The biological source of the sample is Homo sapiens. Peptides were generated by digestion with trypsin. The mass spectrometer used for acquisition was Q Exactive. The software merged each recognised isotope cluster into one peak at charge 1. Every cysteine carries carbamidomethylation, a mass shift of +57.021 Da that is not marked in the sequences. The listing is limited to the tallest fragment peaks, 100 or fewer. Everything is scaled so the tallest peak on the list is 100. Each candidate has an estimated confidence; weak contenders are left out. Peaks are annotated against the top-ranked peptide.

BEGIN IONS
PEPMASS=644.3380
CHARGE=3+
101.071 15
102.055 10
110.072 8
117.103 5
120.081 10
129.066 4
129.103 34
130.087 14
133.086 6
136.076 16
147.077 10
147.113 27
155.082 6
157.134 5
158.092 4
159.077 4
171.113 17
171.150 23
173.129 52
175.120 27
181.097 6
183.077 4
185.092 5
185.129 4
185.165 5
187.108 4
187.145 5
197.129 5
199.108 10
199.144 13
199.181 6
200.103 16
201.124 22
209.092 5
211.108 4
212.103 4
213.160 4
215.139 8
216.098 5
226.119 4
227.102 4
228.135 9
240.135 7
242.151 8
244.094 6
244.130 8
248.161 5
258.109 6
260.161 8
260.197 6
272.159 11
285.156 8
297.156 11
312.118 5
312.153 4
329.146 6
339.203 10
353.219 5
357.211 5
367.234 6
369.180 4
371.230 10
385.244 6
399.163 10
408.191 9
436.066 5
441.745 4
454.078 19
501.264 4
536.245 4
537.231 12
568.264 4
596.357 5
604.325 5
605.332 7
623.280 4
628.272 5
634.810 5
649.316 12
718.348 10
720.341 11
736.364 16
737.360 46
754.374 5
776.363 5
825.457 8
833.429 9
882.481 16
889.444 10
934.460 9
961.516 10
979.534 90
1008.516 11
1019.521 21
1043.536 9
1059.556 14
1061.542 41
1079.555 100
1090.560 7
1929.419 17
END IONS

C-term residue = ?
Lysine [K].

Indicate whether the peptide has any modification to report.
No modifications to list.

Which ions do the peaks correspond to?
y_1 (147.11); y_2 (260.20); y_5 (596.36); y_8 (825.46); y_9 (882.48); y_9^2 (441.75); y_10 (979.53); b_2 (226.12); b_3 (297.16); b_7 (754.37); y_1-H2O (129.10); y_1-NH3 (130.09); y_10-H2O (961.52); b_2-NH3 (209.09); b_4-NH3 (408.19); b_5-H2O (536.25); b_5-NH3 (537.23); b_7-H2O (736.36); b_9-H2O (934.46); a_1 (101.07); int. PGG (212.10); int. GGT (216.10); int. AQE (329.15); immonium E (102.06); immonium H (110.07)

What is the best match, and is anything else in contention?
1) QPAQELSPTPGGTAHQALK | secure, 99%

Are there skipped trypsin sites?
No missed sites.

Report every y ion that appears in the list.
y1, y2, y5, y8, y9 and y10.

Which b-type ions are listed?
b2, b3 and b7.

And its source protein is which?
Centrosomal protein of 131 kDa (CEP131, Q9UPN4), residues 375 to 393.